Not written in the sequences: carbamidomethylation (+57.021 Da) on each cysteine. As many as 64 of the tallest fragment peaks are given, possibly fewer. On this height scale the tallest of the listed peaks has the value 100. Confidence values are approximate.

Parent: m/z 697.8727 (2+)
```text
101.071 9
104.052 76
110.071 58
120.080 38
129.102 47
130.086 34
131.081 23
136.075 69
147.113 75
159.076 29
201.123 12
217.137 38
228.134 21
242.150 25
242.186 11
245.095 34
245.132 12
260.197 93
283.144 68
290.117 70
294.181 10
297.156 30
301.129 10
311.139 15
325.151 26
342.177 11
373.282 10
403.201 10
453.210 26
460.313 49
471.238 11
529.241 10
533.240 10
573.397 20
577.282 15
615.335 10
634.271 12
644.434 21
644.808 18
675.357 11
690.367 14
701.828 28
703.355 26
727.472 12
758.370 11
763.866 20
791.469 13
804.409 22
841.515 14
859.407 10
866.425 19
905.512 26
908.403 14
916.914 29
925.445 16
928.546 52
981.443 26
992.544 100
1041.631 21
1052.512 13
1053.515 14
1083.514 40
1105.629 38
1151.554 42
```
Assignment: SAMLSNM[Oxidation]AISLIK
ID confidence: 99%
Close rivals: none found
Chemical formula: C59H107N15O19S2; Monoisotopic mass: 1393.7309 Da; Mass error: -0.0 ppm; Explained intensity: 47%; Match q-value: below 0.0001; Protein's organism: Prevotella intermedia
Fragment matches:
| m/z | ion |
|---|---|
| 104.052 | imm(M) |
| 129.102 | y1-H2O |
| 130.086 | y1-NH3 |
| 131.081 | a2 |
| 147.113 | y1 |
| 159.076 | b2 |
| 242.186 | y2-H2O |
| 260.197 | y2 |
| 290.117 | b3 |
| 373.282 | y3 |
| 403.201 | b4 |
| 460.313 | y4 |
| 573.397 | y5 |
| 644.434 | y6 |
| 727.472 | y7-CH4SO |
| 791.469 | y7 |
| 841.515 | y8-CH4SO |
| 905.512 | y8 |
| 928.546 | y9-CH4SO |
| 992.544 | y9 |
| 1041.631 | y10-CH4SO |
| 1105.629 | y10 |

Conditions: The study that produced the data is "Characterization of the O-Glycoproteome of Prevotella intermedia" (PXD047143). Species: Prevotella intermedia ATCC 25611 = DSM 20706. The proteins had been digested by trypsin. Instrument: Orbitrap Fusion Lumos.